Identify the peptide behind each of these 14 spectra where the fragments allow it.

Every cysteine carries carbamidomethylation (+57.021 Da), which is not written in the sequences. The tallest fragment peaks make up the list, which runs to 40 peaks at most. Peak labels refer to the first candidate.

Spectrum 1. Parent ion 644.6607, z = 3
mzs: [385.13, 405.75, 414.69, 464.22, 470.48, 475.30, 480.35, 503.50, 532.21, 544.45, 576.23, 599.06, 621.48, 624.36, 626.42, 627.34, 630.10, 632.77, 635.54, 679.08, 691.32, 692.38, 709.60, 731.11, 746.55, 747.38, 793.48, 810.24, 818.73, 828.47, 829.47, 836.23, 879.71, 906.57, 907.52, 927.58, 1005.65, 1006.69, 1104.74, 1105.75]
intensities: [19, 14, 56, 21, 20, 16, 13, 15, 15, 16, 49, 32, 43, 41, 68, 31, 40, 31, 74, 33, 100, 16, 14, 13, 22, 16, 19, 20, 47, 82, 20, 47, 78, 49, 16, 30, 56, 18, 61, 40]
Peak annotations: 475.30 y4 | 576.23 y5 | 691.32 y6 | 828.47 y7 | 927.58 y8 | 464.22 y8(2+) | 599.06 y11(2+) | 818.73 y15(2+) | 793.48 b8 | 906.57 b9 | 1005.65 b10 | 503.50 b10(2+) | 1104.74 b11 | 621.48 b12(2+) | 679.08 b13(2+) | 879.71 b17(2+) | 414.69 b12(3+) or y7(2+) | 692.38 y6 isotope | 829.47 y7 isotope | 907.52 b9 isotope | 1006.69 b10 isotope | 1105.75 b11 isotope
Ranked matches:
- [Delta:H(2)C(2)]-NGVGRPEGIVVHDTANDR (0.85)
- another sequence or form (0.15)

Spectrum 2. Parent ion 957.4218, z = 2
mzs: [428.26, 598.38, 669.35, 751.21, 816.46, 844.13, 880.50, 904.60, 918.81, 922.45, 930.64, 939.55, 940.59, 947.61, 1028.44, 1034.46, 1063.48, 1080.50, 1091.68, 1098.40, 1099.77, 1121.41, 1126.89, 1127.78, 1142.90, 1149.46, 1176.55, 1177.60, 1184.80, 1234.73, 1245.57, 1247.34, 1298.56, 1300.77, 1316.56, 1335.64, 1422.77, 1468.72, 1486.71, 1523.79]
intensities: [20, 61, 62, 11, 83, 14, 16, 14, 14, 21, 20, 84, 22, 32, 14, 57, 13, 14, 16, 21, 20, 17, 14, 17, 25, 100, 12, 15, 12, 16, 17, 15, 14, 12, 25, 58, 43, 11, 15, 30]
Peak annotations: 428.26 y4 | 598.38 y6 | 669.35 y7 | 816.46 y8 | 947.61 y9 | 1034.46 y10 | 1149.46 y11 | 1335.64 y12 | 1422.77 y13 | 1523.79 y14 | 880.50 b7 | 1098.40 b9 | 1245.57 b10 | 1316.56 b11 | 1486.71 b13 | 1080.50 b9-H2O | 1298.56 b11-H2O | 1468.72 b13-H2O
Ranked matches:
- FNETSWDSMFAGLDAGR[Label:13C(6)15N(4)] (0.99)

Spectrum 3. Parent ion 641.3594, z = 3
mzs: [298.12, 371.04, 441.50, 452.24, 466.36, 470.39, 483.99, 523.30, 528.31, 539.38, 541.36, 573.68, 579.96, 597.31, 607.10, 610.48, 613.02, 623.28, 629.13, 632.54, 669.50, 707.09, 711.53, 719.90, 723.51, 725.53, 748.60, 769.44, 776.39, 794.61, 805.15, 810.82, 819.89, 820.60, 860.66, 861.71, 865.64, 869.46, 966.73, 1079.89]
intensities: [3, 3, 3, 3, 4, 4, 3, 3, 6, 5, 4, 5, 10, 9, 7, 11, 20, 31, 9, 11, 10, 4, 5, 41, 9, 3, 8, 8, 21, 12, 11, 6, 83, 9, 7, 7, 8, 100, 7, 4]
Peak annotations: 298.12 y2 | 613.02 y10(2+) | 669.50 y11(2+) | 719.90 y12(2+) | 776.39 y13(2+) | 819.89 y14(2+) | 579.96 y15(3+) | 466.36 b5-H2O | 869.46 y15(2+) or b16(2+)
Ranked matches:
- ALVSITLDEAFVIHDLR[Label:13C(6)15N(4)] (0.90)

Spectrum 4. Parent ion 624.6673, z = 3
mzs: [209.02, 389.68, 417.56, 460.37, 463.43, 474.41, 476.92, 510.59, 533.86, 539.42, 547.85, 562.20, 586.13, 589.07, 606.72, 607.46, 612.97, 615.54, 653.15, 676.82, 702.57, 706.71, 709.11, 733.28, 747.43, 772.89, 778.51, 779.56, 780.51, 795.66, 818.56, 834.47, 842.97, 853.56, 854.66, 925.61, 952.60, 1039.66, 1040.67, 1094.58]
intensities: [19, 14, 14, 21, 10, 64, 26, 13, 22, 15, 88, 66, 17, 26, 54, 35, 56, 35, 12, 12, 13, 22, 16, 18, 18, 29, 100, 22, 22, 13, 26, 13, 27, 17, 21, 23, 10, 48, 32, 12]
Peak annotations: 778.51 y7 | 389.68 y7(2+) | 925.61 y8 | 463.43 y8(2+) | 834.47 b7 | 417.56 b7(2+) | 474.41 b8(2+) | 1094.58 b9 | 547.85 b9(2+) | 653.15 b11(2+) | 702.57 b12(2+) | 779.56 y7 isotope
Ranked matches:
- DFNR[Label:13C(6)15N(4)]PGHLFPLVAQDK[Label:13C(6)15N(2)] (0.75)
- another sequence or form (0.25)

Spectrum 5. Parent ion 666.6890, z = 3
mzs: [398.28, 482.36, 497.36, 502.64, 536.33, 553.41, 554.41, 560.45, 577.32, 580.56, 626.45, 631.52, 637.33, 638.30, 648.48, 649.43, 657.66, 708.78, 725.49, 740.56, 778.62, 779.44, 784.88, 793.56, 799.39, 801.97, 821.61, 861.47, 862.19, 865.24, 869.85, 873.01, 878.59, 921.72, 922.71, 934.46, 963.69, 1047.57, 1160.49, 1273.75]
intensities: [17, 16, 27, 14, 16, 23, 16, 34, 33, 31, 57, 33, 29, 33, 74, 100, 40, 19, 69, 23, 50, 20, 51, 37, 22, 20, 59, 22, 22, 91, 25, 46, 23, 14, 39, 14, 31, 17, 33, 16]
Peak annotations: 497.36 y5 | 626.45 y6 | 725.49 y7 | 560.45 y11(2+) | 1047.57 b10 | 1160.49 b11 | 1273.75 b12 | 637.33 b12(2+) | 873.01 b17(2+) | 922.71 b18(2+) | 861.47 y17(2+) or b8-H2O
Ranked matches:
- FEDGTEVTPALLVESGVVK[Label:13C(6)15N(2)] (0.90)

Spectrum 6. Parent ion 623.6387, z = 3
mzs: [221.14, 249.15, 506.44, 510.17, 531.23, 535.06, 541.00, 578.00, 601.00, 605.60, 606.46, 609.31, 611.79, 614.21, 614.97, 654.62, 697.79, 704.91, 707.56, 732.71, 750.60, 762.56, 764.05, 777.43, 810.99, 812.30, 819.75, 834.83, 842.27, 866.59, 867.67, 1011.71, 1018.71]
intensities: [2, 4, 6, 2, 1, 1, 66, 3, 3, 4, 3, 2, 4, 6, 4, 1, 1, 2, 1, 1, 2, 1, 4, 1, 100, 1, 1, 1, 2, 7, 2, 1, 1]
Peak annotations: 704.91 y12(2+) | 810.99 y14(2+) | 249.15 b2 | 221.14 a2 | 541.00 y14(3+) or y9(2+)
Ranked matches:
- FTPDEVVAYQQHQGNK[Label:13C(6)15N(2)] (0.85)
- another sequence or form (0.15)

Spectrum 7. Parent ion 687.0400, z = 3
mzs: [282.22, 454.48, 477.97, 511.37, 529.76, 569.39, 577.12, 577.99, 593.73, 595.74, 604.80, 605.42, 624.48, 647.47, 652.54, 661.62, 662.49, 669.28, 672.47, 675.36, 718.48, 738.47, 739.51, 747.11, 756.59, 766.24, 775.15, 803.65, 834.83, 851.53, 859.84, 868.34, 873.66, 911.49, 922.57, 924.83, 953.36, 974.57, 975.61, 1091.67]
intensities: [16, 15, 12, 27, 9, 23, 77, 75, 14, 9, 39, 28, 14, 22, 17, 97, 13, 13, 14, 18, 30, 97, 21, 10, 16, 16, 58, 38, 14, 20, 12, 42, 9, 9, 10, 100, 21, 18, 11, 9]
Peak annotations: 454.48 y4 | 511.37 y5 | 624.48 y6 | 738.47 y8 | 851.53 y9 | 922.57 y10 | 974.57 b9 | 569.39 b10(2+) | 604.80 b11(2+) | 661.62 b12(2+) | 718.48 b14(2+) | 775.15 b15(2+) | 803.65 b16(2+) | 868.34 b17(2+) | 924.83 b18(2+) | 953.36 b19(2+) | 652.54 b12-H2O(2+) | 739.51 y8 isotope | 975.61 b9 isotope
Ranked matches:
- QLHPNEVGVYALGGLGEIGK[Label:13C(6)15N(2)] (0.99)

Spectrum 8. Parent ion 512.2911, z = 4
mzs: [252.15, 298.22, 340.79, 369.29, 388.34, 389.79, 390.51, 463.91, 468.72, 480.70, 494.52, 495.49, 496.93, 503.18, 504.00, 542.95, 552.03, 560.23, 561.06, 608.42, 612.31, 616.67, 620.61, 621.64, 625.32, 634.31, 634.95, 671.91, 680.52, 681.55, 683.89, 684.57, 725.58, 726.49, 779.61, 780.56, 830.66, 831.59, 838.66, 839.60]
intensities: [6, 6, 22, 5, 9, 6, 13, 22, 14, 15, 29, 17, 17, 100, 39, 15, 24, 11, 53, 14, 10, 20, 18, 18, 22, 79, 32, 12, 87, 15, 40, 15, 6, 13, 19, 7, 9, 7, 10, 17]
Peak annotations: 252.15 y2 | 388.34 y3 | 680.52 y5 | 340.79 y5(2+) | 390.51 y6(2+) | 463.91 y7(2+) | 671.91 y11(2+) | 561.06 b10(2+) | 634.31 b11(2+) | 683.89 b12(2+) | 552.03 b10-H2O(2+) | 779.61 y6 or y13(2+) | 681.55 y5 isotope
Ranked matches:
- SK[Label:13C(6)15N(2)]K[Label:13C(6)15N(2)]ENTTTTLFVYEK[Label:13C(6)15N(2)]PK[Label:13C(6)15N(2)] (0.99)

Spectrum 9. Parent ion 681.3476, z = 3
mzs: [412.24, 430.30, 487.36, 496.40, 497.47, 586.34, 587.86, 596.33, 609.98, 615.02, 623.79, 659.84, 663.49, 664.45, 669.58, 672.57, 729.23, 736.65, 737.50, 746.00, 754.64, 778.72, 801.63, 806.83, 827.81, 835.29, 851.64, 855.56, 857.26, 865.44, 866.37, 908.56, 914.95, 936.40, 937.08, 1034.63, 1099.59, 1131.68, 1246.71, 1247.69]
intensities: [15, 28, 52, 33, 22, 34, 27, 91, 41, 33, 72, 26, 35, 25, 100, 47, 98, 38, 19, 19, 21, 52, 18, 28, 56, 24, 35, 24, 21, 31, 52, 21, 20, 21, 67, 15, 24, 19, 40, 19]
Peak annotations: 430.30 y4 | 487.36 y5 | 586.34 y6 | 1131.68 b11 | 672.57 b13(2+) | 729.23 b14(2+) | 778.72 b15(2+) | 806.83 b16(2+) | 412.24 y4-H2O | 663.49 b13-H2O(2+) | 835.29 b17(2+) or y16-NH3(2+)
Ranked matches:
- DAGLTNSDIDEVILVGGSTR[Label:13C(6)15N(4)] (0.60)
- another sequence or form (0.40)

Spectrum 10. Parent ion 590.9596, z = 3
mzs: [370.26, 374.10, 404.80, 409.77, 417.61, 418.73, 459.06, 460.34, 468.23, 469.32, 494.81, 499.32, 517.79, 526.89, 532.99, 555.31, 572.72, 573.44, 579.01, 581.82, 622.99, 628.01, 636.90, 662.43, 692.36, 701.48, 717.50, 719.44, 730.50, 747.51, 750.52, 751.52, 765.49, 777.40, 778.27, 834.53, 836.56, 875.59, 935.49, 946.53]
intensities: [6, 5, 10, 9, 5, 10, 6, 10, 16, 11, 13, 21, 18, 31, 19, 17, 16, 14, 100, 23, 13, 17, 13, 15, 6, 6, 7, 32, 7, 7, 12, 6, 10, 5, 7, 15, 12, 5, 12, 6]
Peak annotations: 370.26 y3 | 499.32 y4 | 662.43 y5 | 719.44 y6 | 834.53 y7 | 935.49 y8 | 468.23 y8(2+) | 765.49 b8 | 836.56 b9 | 418.73 b9(2+) | 526.89 b11(2+) | 555.31 b12(2+) | 636.90 b13(2+) | 494.81 y9-H2O(2+) | 730.50 y14-H2O(2+) | 747.51 b8-H2O | 409.77 b9-H2O(2+) | 460.34 b10-H2O(2+) | 628.01 b13-H2O(2+)
Ranked matches:
- GVHTLGSLATDGYENAR[Label:13C(6)15N(4)] (0.90)

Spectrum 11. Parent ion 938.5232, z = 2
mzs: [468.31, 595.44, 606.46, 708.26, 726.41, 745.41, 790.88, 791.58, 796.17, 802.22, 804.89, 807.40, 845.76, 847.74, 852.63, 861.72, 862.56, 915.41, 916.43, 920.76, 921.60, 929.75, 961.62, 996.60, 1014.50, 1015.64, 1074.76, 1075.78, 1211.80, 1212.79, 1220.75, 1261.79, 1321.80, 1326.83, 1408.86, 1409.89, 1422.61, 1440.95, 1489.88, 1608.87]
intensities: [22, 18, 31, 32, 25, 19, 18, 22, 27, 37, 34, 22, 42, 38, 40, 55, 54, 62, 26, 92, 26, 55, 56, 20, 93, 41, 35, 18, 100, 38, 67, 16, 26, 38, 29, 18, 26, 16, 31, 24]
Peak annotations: 468.31 y4 | 726.41 y6 | 961.62 y8 | 1074.76 y9 | 1211.80 y10 | 606.46 y10(2+) | 1326.83 y11 | 1489.88 y12 | 745.41 y12(2+) | 802.22 y13(2+) | 845.76 y14(2+) | 915.41 b8 | 1014.50 b9 | 1408.86 b12 | 1608.87 b14 | 861.72 b15(2+) | 996.60 b9-H2O | 1261.79 b11-H2O | 929.75 precursor-H2O(2+) | 916.43 b8 isotope | 1015.64 b9 isotope | 1075.78 y9 isotope | 1212.79 y10 isotope | 1409.89 b12 isotope
Ranked matches:
- VSSIYDHLVK[Label:13C(6)15N(2)]EESLIK[Label:13C(6)15N(2)] (0.99)

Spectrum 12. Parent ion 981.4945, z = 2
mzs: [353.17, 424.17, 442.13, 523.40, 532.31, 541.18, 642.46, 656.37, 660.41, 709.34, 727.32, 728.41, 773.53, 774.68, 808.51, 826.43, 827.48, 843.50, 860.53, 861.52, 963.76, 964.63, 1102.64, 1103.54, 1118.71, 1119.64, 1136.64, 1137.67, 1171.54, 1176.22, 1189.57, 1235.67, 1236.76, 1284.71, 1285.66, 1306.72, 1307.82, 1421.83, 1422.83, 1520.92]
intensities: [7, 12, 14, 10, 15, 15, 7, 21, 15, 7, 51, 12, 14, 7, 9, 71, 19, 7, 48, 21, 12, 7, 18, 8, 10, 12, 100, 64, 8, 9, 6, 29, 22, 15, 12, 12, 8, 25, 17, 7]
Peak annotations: 532.31 y5 | 660.41 y6 | 773.53 y7 | 860.53 y8 | 1136.64 y10 | 1235.67 y11 | 1306.72 y12 | 1421.83 y13 | 1520.92 y14 | 442.13 b5 | 541.18 b6 | 656.37 b7 | 727.32 b8 | 826.43 b9 | 1102.64 b11 | 1189.57 b12 | 642.46 y6-H2O | 843.50 y8-NH3 | 1118.71 y10-H2O | 1119.64 y10-NH3 | 353.17 b4-H2O | 424.17 b5-H2O | 523.40 b6-H2O | 709.34 b8-H2O | 808.51 b9-H2O | 1171.54 b12-H2O | 1284.71 b13-H2O | 728.41 b8 isotope | 774.68 y7 isotope | 827.48 b9 isotope | 861.52 y8 isotope | 1103.54 b11 isotope | 1137.67 y10 isotope | 1236.76 y11 isotope | 1285.66 b13-H2O isotope | 1307.82 y12 isotope | 1422.83 y13 isotope
Ranked matches:
- [Delta:H(2)C(2)]-EAGSAVDAVFESIQNSLAK (0.90)

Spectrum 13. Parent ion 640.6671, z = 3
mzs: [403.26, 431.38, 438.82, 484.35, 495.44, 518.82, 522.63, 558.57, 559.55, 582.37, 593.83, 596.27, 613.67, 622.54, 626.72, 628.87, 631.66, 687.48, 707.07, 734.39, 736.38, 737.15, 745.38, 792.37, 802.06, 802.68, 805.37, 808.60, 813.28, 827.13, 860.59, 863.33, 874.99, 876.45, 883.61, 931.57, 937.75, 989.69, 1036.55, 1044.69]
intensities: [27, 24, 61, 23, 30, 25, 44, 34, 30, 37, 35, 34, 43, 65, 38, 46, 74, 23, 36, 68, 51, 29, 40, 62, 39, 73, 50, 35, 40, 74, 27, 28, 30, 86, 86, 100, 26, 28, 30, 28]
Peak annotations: 431.38 y3 | 687.48 y5 | 931.57 y7 | 1044.69 y8 | 522.63 y8(2+) | 558.57 y9(2+) | 593.83 y10(2+) | 860.59 y15(2+) | 734.39 b7 | 805.37 b8 | 403.26 b8(2+) | 876.45 b9 | 438.82 b9(2+) | 989.69 b10 | 495.44 b10(2+) | 745.38 b14(2+) | 827.13 b15(2+) | 883.61 b16(2+)
Ranked matches:
- ISEYAAVAALEDQQYLK[Label:13C(6)15N(2)] (0.99)

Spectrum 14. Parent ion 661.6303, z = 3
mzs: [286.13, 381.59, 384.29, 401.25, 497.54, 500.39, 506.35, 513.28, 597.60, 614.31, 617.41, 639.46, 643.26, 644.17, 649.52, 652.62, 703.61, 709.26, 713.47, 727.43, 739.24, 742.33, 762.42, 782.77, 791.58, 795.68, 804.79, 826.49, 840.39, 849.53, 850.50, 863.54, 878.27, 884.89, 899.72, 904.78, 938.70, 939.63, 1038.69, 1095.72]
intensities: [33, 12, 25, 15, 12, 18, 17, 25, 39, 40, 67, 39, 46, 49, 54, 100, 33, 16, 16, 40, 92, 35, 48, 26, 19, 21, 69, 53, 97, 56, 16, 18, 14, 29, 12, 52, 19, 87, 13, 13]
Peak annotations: 286.13 y2 | 401.25 y3 | 500.39 y4 | 762.42 y6 | 381.59 y6(2+) | 863.54 y7 | 639.46 y10(2+) | 703.61 y11(2+) | 739.24 y12(2+) | 804.79 y13(2+) | 840.39 y14(2+) | 904.78 y15(2+) | 506.35 b5 | 742.33 b13(2+) | 849.53 b15(2+) | 899.72 b16(2+) | 384.29 y3-NH3 | 782.77 b14-H2O(2+)
Ranked matches:
- SSEAMAEDK[Label:13C(6)15N(2)]YTFDVDTR[Label:13C(6)15N(4)] (0.99)

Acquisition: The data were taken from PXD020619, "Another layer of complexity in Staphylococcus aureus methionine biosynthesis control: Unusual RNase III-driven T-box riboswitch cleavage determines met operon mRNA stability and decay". The sample was obtained from Staphylococcus aureus subsp. aureus str. Newman. The peptides result from digestion with trypsin. Low-resolution MS/MS; allow 0.5 m/z on fragment masses.